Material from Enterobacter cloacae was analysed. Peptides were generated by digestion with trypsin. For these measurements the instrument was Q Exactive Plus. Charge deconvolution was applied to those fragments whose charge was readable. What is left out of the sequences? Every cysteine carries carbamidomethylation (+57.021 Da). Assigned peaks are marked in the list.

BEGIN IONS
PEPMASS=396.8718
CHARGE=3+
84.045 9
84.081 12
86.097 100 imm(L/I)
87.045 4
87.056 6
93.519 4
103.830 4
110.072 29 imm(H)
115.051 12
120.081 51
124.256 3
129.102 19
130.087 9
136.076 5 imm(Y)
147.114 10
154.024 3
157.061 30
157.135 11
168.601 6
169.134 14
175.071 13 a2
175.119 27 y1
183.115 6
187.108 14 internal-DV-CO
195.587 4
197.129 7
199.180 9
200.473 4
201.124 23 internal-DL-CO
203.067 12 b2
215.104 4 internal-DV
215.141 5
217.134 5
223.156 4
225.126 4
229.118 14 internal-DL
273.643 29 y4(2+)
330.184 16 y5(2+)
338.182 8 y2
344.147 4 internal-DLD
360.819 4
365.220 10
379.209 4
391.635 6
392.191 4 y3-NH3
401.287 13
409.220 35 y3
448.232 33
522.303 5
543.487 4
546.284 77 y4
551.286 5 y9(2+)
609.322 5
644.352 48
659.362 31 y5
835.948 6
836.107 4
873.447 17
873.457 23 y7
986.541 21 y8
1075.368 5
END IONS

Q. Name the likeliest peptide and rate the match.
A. SDLDVLHAYR
Est. probability: 99%

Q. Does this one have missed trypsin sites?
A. Zero.

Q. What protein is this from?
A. Anthranilate synthase component 1 (WP5S18C02_26190, A0A6S5JMZ5), residues 409 to 418; it is shared, with other genes numbering 6.

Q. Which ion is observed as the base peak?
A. m/z 86.097 is assigned as imm(L/I), that is, the immonium ion of leucine or isoleucine.

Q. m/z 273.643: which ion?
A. For m/z 273.643, the assignment is y4(2+): the last 4 residues (HAYR), charge 2+.